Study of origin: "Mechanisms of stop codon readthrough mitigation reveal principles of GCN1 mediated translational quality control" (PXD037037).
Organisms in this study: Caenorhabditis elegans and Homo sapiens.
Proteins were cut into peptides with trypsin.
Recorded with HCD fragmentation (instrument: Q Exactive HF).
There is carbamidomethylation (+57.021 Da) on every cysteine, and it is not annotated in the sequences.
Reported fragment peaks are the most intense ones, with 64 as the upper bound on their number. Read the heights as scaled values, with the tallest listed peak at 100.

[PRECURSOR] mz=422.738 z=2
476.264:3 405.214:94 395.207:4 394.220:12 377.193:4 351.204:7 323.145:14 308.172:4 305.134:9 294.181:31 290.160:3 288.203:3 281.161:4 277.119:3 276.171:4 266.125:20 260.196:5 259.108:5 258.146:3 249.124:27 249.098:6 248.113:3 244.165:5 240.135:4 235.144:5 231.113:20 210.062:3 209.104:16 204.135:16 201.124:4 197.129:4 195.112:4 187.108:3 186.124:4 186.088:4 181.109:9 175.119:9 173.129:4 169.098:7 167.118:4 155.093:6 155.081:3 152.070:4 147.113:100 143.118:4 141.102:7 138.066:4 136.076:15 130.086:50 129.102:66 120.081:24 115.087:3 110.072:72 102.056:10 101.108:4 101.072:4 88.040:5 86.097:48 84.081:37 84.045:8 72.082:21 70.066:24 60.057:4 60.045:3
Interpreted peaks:
- 60.05: immonium S
- 72.08: immonium V
- 84.08: immonium K-NH3
- 101.11: immonium K
- 110.07: immonium H
- 120.08: immonium F
- 129.10: y1-H2O
- 130.09: y1-NH3
- 147.11: y1
- 181.11: a2
- 186.12: y2-H2O
- 187.11: y2-NH3
- 204.14: y2
- 209.10: b2
- 240.14: internal AVS-H2O
- 258.15: internal AVS
- 290.16: b3-H2O
- 308.17: b3
- 351.20: y3
- 377.19: b4-H2O
- 395.21: b4
- 476.26: b5-H2O
Proposed peptide: HAVSVFGK
Estimated probability: 99%
Close rivals: n/a
Formula: C39H61N11O10
Calculated monoisotopic mass: 843.4603 Da
Backbone bonds with an ion: 6 of 7
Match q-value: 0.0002
Species: Caenorhabditis elegans
Residues whose order the peaks leave open: H1-A2